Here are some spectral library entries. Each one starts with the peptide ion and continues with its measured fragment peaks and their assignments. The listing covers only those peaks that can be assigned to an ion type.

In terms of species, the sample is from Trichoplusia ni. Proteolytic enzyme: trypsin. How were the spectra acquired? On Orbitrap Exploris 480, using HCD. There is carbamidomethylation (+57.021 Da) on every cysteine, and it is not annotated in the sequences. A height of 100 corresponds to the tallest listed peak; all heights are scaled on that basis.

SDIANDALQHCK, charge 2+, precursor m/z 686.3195
129.102=13 <y1-H2O>,
130.086=17 <y1-NH3>,
147.113=18 <y1>,
175.071=14 <a2>,
203.066=36 <b2>,
229.118=11 <internal DI>,
288.154=16 <a3>,
301.115=15 <internal AND>,
307.143=43 <y2>,
316.150=61 <b3>,
387.187=11 <b4>,
444.202=77 <y3>,
493.231=18 <y8++>,
528.746=34 <y9++>,
554.252=13 <y4-H2O>,
572.263=27 <y4>,
585.294=33 <y10++>,
756.382=58 <y6>,
871.407=48 <y7>,
968.431=19 <y8-NH3>,
985.451=100 <y8>,
1039.465=19 <y9-NH3>,
1056.486=99 <y9>
How sure: confident, 99%

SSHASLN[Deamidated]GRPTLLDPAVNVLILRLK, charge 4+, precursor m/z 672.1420
129.102=10 <y1-H2O>,
130.086=7 <y1-NH3>,
141.102=6 <internal PA-CO>,
147.113=10 <y1>,
169.097=9 <internal PA>,
186.123=13 <internal VN-CO>,
209.103=5 <internal HA>,
214.118=12 <internal VN>,
260.197=4 <y2>,
268.165=6 <internal PAV>,
284.124=3 <internal DPA>,
294.119=7 <b3-H2O>,
312.130=21 <b3>,
321.737=3 <y5++>,
378.279=6 <y6++>,
382.208=9 <internal PAVN>,
383.167=17 <b4>,
416.297=7 <y3>,
427.814=4 <y7++>,
452.188=3 <b5-H2O>,
470.200=9 <b5>,
484.247=7 <b14+++>,
484.835=6 <y8++>,
516.600=4 <b15+++>,
529.382=31 <y4>,
534.370=5 <y9++>,
565.274=6 <b6-H2O>,
583.282=7 <b6>,
609.902=4 <y11-NH3++>,
611.813=10 <b12++>,
618.412=8 <y11++>,
642.466=57 <y5>,
668.352=10 <b13++>,
698.312=6 <b7>,
716.860=10 <b14-H2O++>,
725.868=100 <b14++>,
738.528=5 <y6-NH3>,
755.550=90 <y6>,
768.469=3 <y21+++>,
774.394=18 <b15++>,
792.141=3 <y22+++>,
800.904=7 <b16-H2O++>,
809.912=77 <b16++>,
854.618=26 <y7>,
859.447=21 <b17++>,
907.467=4 <b18-H2O++>,
916.468=24 <b18++>,
951.637=7 <y8-NH3>,
966.000=4 <b19++>,
968.662=47 <y8>,
1067.729=8 <y9>,
1135.620=3 <b22++>,
1450.734=11 <b14>
How sure: fairly confident, 95%

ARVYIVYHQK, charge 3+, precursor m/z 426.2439
129.102=15 <y1-H2O>,
130.086=6 <y1-NH3>,
136.076=64 <immonium Y>,
147.113=5 <y1>,
206.619=5 <y3++>,
211.118=10 <b2-NH3>,
228.145=11 <b2>,
245.642=2 <b4++>,
257.160=13 <y2-H2O>,
258.144=19 <y2-NH3>,
266.125=18 <internal HQ>,
273.135=5 <internal YH-CO>,
275.171=20 <y2>,
288.151=9 <y4++>,
299.218=9 <a3>,
301.129=30 <internal YH>,
327.214=25 <b3>,
337.686=5 <y5++>,
394.219=2 <y3-H2O>,
395.203=3 <y3-NH3>,
400.198=15 <internal VYH>,
412.230=30 <y3>,
429.188=12 <internal YHQ>,
462.282=21 <a4>,
490.277=100 <b4>,
528.257=5 <internal VYHQ>,
558.270=4 <y4-NH3>,
575.295=39 <y4>,
575.367=41 <a5>,
603.361=70 <b5>,
657.335=3 <y5-NH3>,
674.363=25 <y5>,
674.435=10 <a6>,
702.429=19 <b6>,
865.495=7 <b7>
How sure: confident, 99%